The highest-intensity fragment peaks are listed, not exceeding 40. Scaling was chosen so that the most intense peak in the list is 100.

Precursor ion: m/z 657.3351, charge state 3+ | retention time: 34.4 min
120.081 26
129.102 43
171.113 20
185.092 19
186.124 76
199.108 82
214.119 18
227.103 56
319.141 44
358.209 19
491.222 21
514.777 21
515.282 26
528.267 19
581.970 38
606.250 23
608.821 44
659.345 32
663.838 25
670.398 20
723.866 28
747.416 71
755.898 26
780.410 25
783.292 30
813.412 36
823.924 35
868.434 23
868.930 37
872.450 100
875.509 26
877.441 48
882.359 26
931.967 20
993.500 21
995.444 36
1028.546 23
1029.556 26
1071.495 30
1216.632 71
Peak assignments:
m/z 747.416: y6
m/z 875.509: y7 +K
m/z 1216.632: y10 +PED
m/z 608.821: y10 2+
m/z 659.345: y11 2+ +T
m/z 723.866: y12 2+ +E
m/z 780.410: y13 2+ +I
m/z 823.924: y14 2+ +S
m/z 872.450: y15 2+ +P
m/z 581.970: y15 3+
m/z 227.103: b2 +PE
m/z 186.124: y3-H2O 2+
m/z 199.108: a2
m/z 185.092: internal-PS
m/z 528.267: internal-PSIET
m/z 120.081: immonium F
Peptide matches: {"PEPSIETPEDKPNFTLR": 0.99}
Modified residues: none
Calculated mass: 1968.9793 Da
Cleavage: one end was not made by the enzyme

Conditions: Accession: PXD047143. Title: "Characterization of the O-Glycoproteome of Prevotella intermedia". The sample material stems from Prevotella intermedia ATCC 25611 = DSM 20706. Sample conditions: strain: ATCC 25611. Enzymatic digestion was performed using trypsin. The data come from Orbitrap Fusion Lumos.